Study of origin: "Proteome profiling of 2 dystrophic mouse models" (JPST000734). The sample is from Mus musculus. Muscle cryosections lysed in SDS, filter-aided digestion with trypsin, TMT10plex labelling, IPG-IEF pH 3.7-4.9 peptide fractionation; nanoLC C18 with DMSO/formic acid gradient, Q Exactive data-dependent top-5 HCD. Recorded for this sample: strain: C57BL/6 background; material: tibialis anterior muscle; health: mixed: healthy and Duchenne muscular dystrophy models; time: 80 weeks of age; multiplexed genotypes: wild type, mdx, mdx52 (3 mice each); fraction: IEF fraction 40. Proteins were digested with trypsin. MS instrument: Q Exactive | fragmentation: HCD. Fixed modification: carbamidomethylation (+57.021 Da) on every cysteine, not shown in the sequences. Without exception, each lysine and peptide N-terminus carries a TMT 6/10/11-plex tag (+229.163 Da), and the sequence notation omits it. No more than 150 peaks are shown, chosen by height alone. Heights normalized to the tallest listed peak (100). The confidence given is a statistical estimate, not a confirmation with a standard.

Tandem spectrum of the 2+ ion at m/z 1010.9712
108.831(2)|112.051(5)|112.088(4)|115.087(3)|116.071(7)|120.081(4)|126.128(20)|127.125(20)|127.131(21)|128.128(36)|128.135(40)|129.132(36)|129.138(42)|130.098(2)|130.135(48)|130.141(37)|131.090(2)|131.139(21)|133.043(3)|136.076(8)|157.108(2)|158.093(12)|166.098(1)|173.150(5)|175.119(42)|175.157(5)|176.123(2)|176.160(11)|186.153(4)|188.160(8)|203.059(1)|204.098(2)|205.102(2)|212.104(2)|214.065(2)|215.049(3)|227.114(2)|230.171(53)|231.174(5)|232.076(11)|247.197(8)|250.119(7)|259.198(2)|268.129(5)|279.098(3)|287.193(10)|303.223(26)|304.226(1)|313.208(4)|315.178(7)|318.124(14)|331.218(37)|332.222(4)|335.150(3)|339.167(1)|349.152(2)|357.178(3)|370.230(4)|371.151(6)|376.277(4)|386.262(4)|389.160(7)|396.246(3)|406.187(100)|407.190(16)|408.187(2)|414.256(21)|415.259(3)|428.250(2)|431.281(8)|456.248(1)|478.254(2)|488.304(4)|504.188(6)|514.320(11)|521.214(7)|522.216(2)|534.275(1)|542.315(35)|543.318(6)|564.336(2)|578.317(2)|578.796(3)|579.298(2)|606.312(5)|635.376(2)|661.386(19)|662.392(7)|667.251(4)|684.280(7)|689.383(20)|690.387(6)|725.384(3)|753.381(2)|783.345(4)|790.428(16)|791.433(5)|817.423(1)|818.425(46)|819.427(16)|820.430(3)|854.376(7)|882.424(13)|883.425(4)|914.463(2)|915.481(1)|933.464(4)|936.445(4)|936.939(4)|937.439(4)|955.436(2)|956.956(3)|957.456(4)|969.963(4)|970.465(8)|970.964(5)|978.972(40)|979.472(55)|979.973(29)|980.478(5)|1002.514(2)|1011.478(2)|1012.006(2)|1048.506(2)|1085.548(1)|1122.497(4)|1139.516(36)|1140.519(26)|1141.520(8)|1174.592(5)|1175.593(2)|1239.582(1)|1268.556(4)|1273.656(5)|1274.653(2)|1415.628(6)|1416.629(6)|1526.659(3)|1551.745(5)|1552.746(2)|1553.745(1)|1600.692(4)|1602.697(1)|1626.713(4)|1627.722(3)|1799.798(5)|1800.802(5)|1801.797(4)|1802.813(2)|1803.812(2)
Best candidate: TM[Oxidation]QFEPSTAVYDACR
Estimated confidence: 99%
Formula: C83[13C]4H134N21[15N]O29S2 | Precursor error: +2.2 ppm | Backbone bonds with an ion: 14 of 14 | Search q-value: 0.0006 | Protein's organism: Mus musculus
Explained peaks:
- 112.088: imm R-NH3
- 120.081: imm F
- 126.128: tag reporter
- 127.125: tag reporter
- 127.131: tag reporter
- 128.128: tag reporter
- 128.135: tag reporter
- 129.132: tag reporter
- 129.138: tag reporter
- 130.135: tag reporter
- 130.141: tag reporter
- 131.139: tag reporter
- 133.043: imm C(cam)
- 136.076: imm Y
- 157.108: y1-H2O
- 158.093: y1-NH3
- 175.119: y1
- 176.123: y1 isotope
- 230.171: intact tag
- 231.174: intact tag isotope
- 232.076: AC internal
- 279.098: YD internal
- 303.223: a1
- 304.226: a1 isotope
- 318.124: y2-NH3
- 331.218: b1
- 332.222: b1 isotope
- 335.150: y2
- 357.178: PSTA internal
- 389.160: y3-NH3
- 406.187: y3
- 407.190: y3 isotope
- 414.256: b2-CH4SO
- 415.259: b2-CH4SO isotope
- 456.248: PSTAV internal
- 478.254: b2
- 504.188: y4-NH3
- 521.214: y4
- 522.216: y4 isotope
- 542.315: b3-CH4SO
- 543.318: b3-CH4SO isotope
- 578.317: a3
- 606.312: b3
- 667.251: y5-NH3
- 684.280: y5
- 689.383: b4-CH4SO
- 690.387: b4-CH4SO isotope
- 725.384: a4
- 753.381: b4
- 783.345: y6
- 818.425: b5-CH4SO
- 819.427: b5-CH4SO isotope
- 820.430: b5-CH4SO 2nd isotope
- 854.376: y7
- 882.424: b5
- 883.425: b5 isotope
- 915.481: b6-CH4SO
- 955.436: y8
- 978.972: p-CH4SO++
- 979.472: b6
- 980.478: b6 isotope
- 1002.514: b7-CH4SO
- 1048.506: b7-H2O
- 1122.497: y10-NH3
- 1139.516: y10
- 1140.519: y10 isotope
- 1141.520: y10 2nd isotope
- 1174.592: b9-CH4SO
- 1175.593: b9-CH4SO isotope
- 1268.556: y11
- 1273.656: b10-CH4SO
- 1274.653: b10-CH4SO isotope
- 1415.628: y12
- 1416.629: y12 isotope
- 1526.659: y13-NH3
- 1551.745: b12-CH4SO
- 1552.746: b12-CH4SO isotope
- 1553.745: b12-CH4SO 2nd isotope
- 1626.713: y14-CH4SO
- 1627.722: y14-CH4SO isotope